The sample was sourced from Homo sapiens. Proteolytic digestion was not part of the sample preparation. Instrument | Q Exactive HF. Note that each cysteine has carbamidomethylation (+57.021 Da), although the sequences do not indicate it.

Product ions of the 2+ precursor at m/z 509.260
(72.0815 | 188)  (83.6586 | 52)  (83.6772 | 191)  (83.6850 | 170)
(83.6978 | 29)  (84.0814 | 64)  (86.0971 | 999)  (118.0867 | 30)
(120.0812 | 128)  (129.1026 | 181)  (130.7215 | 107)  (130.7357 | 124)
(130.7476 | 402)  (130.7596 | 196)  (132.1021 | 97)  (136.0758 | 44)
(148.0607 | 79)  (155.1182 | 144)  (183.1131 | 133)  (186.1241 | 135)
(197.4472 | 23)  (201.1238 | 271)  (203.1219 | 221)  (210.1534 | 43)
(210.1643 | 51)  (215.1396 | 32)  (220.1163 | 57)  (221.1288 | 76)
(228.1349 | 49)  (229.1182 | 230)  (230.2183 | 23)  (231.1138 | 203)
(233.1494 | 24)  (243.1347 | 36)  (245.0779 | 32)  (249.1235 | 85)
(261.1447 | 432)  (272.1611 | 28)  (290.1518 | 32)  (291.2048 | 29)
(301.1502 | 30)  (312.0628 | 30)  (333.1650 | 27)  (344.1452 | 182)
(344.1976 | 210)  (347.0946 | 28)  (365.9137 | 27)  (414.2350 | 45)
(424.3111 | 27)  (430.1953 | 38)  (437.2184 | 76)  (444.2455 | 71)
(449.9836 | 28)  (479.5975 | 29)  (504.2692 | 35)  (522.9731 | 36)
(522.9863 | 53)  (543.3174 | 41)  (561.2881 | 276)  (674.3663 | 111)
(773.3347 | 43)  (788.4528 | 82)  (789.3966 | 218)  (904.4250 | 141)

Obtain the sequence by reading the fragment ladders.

Precursor neutral mass is 1016.505 Da (m/z 509.260, charge state 2+).

The y ladder begins at 19.018 (water plus a proton) and is read from the C-terminus:
y1 132.1021: +113.0843 = L/I
y2 261.1447: +129.0426 = E
y4 504.2692: +243.1245 = a gap, perhaps D + K, or R + S
y5 561.2881: +57.0189 = G
y6 674.3663: +113.0782 = L/I
y7 789.3966: +115.0303 = D
y8 904.4250: +115.0284 = D
The gap from the last y ion to the whole peptide (MH+) is 113.09, which corresponds to L/I

b ions read from the N-terminal end; the starting point is a proton (1.007):
b2 229.1182: +228.1109 = a gap, perhaps D + L/I, or E + V, or M + P
b3 344.1452: +115.0270 = D

That gives LDDLG[243.1245 Da]EL; these steps do not settle the rest. Leu and Ile weigh the same, so both are written L.

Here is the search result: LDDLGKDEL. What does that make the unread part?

243.1245 Da is KD, whose residues add up to 243.122.
Total: 1016.503 Da calculated, 1016.505 Da from the precursor.

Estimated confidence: 0.99
Matched peaks: 84.0814: immonium K-NH3 | 86.0971: immonium L/I | 132.1021: y1 | 186.1241: GK internal | 201.1238: a2 | 229.1182: b2 | 243.1347: y2-H2O | 245.0779: DE internal | 261.1447: y2 | 301.1502: GKD internal | 344.1452: b3 | 414.2350: DLGK internal | 430.1953: GKDE internal | 504.2692: y4 | 561.2881: y5 | 674.3663: y6 | 789.3966: y7 | 904.4250: y8